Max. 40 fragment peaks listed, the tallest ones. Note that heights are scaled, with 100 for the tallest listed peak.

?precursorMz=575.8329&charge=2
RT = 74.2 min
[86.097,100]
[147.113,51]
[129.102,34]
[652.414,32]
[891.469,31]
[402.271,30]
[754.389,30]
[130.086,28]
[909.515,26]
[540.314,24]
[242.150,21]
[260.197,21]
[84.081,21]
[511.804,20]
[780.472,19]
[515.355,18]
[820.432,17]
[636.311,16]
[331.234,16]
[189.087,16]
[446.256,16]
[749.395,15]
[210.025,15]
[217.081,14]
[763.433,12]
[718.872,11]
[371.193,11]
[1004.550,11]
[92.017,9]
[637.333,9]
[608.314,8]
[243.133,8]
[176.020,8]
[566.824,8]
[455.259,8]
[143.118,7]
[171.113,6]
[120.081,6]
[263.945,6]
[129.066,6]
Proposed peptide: AGLEQHIAALK (confidence 0.99)
Calculated mass: 1149.6506 Da | Mass error: +0.6 ppm | Matched intensity: 82% | Bond coverage: 10 of 10 | Observed mass: 1149.651 Da
Explained peaks: 84.081 [immonium K-NH3], 86.097 [immonium L/I], 129.066 [b2], 129.102 [y1-H2O], 130.086 [y1-NH3], 143.118 [internal GL-CO], 147.113 [y1], 171.113 [internal GL], 242.150 [b3], 243.133 [internal LE], 260.197 [y2], 331.234 [y3], 371.193 [b4], 402.271 [y4], 446.256 [y8-H2O++], 455.259 [y8++], 511.804 [y9++], 515.355 [y5], 540.314 [y10++], 566.824 [precursor-H2O++], 608.314 [a6], 636.311 [b6], 652.414 [y6], 749.395 [b7], 780.472 [y7], 820.432 [b8], 891.469 [b9], 909.515 [y8], 1004.550 [b10]

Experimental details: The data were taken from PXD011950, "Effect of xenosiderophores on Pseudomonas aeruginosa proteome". The sample material stems from Pseudomonas aeruginosa PAO1. Sample conditions: strain: PAO1; material: cell lysate; medium: iron-starvation medium. Peptides were generated by digestion with trypsin. MS/MS acquired on Q Exactive.